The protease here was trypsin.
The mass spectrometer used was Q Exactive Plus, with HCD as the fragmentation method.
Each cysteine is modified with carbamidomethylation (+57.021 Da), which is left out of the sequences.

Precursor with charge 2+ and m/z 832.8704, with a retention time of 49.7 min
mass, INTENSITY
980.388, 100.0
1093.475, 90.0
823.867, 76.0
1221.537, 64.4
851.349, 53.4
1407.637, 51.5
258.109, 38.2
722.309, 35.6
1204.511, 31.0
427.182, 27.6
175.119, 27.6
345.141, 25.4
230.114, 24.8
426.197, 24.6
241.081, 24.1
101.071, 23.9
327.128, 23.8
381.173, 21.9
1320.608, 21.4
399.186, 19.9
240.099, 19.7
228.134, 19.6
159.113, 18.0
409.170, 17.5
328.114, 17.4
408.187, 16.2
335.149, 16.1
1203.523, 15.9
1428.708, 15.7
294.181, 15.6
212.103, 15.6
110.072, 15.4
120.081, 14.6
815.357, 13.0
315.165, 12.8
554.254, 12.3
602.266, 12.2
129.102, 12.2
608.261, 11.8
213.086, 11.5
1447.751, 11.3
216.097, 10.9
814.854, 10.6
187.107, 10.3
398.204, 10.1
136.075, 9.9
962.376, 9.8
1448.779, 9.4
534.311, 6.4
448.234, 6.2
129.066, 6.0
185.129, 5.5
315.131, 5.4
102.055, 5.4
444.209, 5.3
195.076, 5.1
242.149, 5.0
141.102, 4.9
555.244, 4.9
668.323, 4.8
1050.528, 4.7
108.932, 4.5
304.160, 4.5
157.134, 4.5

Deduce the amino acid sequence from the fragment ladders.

The uncharged mass of the precursor at m/z 832.8704 (2+) is 1663.726 Da.

y series (read from the C-terminus; start 19.018, water plus a proton):
y1 175.119: +156.101 = R
y2 335.149: +160.030 = C(+57.02)
y3 448.234: +113.085 = L/I
y4 608.261: +160.027 = C(+57.02)
y5 722.309: +114.048 = N
y6 851.349: +129.040 = E
y7 980.388: +129.039 = E
y8 1093.475: +113.087 = L/I
y9 1221.537: +128.062 = Q
y10 1320.608: +99.071 = V
y11 1407.637: +87.029 = S
Interval from the last y ion to the full peptide (MH+): 257.10 = a gap that may be A + W, or C(+57.02) + P, or E + Q (this step gives no order)

Take a proton (1.007) as the start and read the b series from the N-terminus:
b2 258.109: +257.102 = a gap that may be A + W, or C(+57.02) + P, or E + Q (this step gives no order)
b3 345.141: +87.032 = S
b4 444.209: +99.068 = V

Together the steps give [257.102]SVQLEENCLCR, with each open stretch written as its mass. Leu and Ile weigh the same, so both are written L.

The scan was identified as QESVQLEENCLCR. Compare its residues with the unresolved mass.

257.102 = QE (calculated 257.101)
Its calculated mass is 1663.729 Da, and the precursor gives 1663.726.

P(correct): 99%
Fragment annotation: 175.119 = y1; 335.149 = y2; 448.234 = y3; 608.261 = y4; 722.309 = y5; 851.349 = y6; 980.388 = y7; 1093.475 = y8; 1221.537 = y9; 1320.608 = y10; 1407.637 = y11; 258.109 = b2; 345.141 = b3; 444.209 = b4; 962.376 = y7-H2O; 1203.523 = y9-H2O; 1204.511 = y9-NH3; 602.266 = y9-H2O 2+; 240.099 = b2-H2O; 241.081 = b2-NH3; 327.128 = b3-H2O; 328.114 = b3-NH3; 426.197 = b4-H2O; 427.182 = b4-NH3; 554.254 = b5-H2O; 555.244 = b5-NH3; 668.323 = b6-NH3; 101.071 = a1; 230.114 = a2; 823.867 = prec-H2O 2+; 159.113 = internal SV-CO; 187.107 = internal SV; 228.134 = internal VQ; 242.149 = internal QL; 315.165 = internal SVQ; 102.055 = immonium E